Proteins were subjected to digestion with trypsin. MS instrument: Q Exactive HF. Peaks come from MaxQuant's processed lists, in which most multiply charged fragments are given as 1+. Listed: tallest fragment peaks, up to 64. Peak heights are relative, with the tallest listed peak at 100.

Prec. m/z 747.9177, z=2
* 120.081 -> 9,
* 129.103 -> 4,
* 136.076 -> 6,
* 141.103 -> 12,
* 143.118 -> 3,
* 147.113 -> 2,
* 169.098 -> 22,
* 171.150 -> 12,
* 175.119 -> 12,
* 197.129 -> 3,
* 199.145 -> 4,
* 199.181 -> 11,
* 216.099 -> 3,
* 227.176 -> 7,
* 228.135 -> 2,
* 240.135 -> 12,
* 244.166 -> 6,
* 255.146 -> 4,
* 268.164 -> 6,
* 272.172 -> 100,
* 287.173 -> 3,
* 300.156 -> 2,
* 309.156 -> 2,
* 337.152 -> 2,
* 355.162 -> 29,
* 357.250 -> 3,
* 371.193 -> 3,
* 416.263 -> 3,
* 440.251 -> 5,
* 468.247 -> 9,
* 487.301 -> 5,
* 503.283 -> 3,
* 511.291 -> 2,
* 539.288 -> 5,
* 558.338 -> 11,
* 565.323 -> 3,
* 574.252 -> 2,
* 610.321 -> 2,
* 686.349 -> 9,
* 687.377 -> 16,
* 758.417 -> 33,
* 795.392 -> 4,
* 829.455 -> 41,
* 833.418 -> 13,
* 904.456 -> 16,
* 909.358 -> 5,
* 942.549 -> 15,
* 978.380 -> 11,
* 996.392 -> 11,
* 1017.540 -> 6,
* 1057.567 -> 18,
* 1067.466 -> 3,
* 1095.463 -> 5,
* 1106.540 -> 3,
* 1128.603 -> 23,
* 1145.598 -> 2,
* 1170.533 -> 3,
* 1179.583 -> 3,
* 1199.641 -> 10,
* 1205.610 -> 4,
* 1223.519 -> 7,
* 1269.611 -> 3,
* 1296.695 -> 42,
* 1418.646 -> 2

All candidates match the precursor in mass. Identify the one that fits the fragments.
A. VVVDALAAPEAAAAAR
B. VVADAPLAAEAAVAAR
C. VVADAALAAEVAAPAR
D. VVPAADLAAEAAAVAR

Option D: VVPAADLAAEAAAVAR.

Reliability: very strong
Peak labels: 175.12 = y1; 416.26 = y4; 487.30 = y5; 558.34 = y6; 687.38 = y7; 758.42 = y8; 829.46 = y9; 1057.57 = y11; 1128.60 = y12; 1199.64 = y13; 1296.70 = y14; 199.15 = b2; 171.15 = a2; 240.14 = int PAA; 268.16 = int VPA; 300.16 = int ADL; 355.16 = int PAAD; 371.19 = int AADL; 468.25 = int PAADL; 539.29 = int PAADLA